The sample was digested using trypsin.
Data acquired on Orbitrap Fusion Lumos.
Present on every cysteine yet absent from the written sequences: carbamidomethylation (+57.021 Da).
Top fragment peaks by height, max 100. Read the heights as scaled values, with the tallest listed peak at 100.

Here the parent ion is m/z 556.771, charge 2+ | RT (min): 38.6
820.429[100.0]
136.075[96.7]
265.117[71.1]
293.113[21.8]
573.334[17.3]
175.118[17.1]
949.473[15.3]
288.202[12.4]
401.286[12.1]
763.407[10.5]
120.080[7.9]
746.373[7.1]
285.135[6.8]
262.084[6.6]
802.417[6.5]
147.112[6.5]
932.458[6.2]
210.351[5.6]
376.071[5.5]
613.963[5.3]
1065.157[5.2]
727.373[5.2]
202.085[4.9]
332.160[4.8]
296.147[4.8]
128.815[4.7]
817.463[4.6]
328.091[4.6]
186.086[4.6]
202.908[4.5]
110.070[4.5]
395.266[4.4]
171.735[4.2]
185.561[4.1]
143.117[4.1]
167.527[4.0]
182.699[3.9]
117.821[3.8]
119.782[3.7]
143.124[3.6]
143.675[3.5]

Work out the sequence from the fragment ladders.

Precursor m/z 556.771, charge 2+, neutral mass 1111.527 Da.

y ladder (C-terminus first), start = water + proton (19.018):
y1 175.118: +156.100 = R
y2 288.202: +113.084 = L/I
y3 401.286: +113.084 = L/I
y5 573.334: +172.048 = possibly D + G (order not shown)
y6 763.407: +190.073 = W(+3.99)
y7 820.429: +57.022 = G
y8 949.473: +129.044 = E
The gap from the last y ion to the whole peptide (MH+) is 163.06, which corresponds to Y

The steps fix YEGW[Trp->Kynurenin][gap 172.048]LLR, where a mass stands for residues that they leave open. Any L could be I.

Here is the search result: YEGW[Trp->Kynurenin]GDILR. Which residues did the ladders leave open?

172.048 = GD (calculated 172.048)
Peptide mass: 1111.530 Da (calculated).

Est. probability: 90%
Matched peaks:
- 136.075: immonium Y
- 175.118: y1
- 265.117: a2
- 288.202: y2
- 293.113: b2
- 401.286: y3
- 573.334: y5
- 746.373: y6-NH3
- 763.407: y6
- 802.417: y7-H2O
- 820.429: y7
- 949.473: y8